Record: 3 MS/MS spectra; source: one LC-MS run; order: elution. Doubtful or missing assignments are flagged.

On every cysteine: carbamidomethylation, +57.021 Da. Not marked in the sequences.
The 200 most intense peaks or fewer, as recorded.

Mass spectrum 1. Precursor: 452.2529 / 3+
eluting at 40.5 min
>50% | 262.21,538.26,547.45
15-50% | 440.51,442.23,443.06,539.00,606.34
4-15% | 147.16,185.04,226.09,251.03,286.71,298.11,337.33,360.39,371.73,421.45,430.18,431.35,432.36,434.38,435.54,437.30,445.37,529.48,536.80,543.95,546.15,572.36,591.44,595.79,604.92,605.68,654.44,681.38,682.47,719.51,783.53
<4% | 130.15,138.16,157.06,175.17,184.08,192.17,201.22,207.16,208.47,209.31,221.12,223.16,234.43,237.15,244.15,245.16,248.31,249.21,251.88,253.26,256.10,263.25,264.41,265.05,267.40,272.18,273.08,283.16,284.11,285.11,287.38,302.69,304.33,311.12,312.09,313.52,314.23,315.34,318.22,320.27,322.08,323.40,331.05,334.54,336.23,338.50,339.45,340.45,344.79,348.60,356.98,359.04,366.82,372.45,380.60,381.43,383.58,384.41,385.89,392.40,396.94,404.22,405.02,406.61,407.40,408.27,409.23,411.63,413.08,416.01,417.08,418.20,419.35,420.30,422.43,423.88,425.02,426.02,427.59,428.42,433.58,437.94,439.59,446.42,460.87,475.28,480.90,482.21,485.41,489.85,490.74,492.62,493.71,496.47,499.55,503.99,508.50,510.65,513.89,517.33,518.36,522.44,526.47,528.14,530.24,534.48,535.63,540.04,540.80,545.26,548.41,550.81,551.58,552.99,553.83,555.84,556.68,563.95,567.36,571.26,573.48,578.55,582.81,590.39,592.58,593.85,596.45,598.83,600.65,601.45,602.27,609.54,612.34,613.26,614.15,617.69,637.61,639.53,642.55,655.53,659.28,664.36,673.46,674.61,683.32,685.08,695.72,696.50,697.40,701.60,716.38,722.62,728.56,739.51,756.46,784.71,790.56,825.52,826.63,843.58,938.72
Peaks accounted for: [(543.95, "y10-H2O 2+"), (421.45, "b8-H2O 2+"), (682.47, "y6"), (337.33, "b6 2+"), (783.53, "y7"), (572.36, "b5"), (609.54, "y11 2+"), (552.99, "y10 2+"), (496.47, "y4"), (683.32, "y6 M+1"), (784.71, "y7 M+1"), (573.48, "b5 M+1")]
First choice: HIAIHTSVLDDK(+6)
Probability correct: 80%
Other possibilities: anything else, probability 20%

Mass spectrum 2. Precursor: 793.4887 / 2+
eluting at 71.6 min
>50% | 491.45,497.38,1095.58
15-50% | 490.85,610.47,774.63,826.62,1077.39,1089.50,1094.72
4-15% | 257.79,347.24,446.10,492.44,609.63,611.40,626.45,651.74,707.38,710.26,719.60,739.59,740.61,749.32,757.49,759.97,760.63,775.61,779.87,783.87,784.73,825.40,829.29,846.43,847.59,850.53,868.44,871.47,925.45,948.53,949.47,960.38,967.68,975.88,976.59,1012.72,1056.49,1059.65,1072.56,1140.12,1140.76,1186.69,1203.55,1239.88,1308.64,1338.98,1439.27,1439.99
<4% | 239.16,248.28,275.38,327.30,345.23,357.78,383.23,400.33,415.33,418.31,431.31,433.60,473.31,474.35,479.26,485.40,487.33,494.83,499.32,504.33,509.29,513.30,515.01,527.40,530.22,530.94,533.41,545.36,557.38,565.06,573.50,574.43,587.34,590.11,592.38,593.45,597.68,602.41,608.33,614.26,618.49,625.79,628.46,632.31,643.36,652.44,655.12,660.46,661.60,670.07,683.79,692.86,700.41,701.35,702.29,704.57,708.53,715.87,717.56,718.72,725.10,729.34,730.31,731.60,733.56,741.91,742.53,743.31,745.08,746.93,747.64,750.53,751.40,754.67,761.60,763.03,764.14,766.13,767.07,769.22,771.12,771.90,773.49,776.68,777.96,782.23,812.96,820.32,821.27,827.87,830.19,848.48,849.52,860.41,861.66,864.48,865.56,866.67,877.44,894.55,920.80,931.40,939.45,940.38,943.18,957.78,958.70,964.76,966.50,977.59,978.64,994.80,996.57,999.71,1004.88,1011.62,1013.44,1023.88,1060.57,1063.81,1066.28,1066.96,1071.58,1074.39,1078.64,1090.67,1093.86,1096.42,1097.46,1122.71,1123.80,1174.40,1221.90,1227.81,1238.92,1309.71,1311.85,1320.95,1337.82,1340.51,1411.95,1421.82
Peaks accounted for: no ion series assigned
First choice: not identified

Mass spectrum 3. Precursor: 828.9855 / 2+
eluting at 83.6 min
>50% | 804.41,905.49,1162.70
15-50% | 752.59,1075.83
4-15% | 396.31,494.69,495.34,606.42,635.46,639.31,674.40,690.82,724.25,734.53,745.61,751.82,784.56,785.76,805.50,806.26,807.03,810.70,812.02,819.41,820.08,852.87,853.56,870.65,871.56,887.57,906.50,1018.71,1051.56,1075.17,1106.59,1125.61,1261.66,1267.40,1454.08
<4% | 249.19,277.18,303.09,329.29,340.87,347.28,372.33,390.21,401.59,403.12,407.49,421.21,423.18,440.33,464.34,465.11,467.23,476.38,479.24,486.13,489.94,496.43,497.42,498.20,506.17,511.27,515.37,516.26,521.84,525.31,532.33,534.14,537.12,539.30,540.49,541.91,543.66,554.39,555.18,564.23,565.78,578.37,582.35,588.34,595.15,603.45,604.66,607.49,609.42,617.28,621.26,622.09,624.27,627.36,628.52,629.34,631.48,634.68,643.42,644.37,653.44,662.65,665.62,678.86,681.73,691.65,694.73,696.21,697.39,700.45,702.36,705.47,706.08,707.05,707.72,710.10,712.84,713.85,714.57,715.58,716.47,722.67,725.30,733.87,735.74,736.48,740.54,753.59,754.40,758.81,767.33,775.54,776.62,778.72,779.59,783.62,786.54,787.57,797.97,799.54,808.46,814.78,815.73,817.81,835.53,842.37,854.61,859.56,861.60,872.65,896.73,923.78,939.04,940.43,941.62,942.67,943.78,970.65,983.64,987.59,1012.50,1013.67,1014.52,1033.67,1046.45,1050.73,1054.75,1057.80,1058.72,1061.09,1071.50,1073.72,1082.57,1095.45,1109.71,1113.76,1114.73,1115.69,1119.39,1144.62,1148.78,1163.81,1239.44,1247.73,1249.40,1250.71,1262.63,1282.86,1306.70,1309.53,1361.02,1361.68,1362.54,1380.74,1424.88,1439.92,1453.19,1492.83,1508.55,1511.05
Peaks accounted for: no ion series assigned
First choice: unidentified

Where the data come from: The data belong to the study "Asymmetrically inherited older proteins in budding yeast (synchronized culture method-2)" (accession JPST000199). Sample origin: Saccharomyces cerevisiae. Sample details: run type: fraction series; material: mother cells; time: one synchronized cell cycle from virgin G1 cells; fraction: 10. For digestion, trypsin was used. Acquisition was done on LTQ Orbitrap. Fragment masses are of low resolution, good to about 0.5 m/z.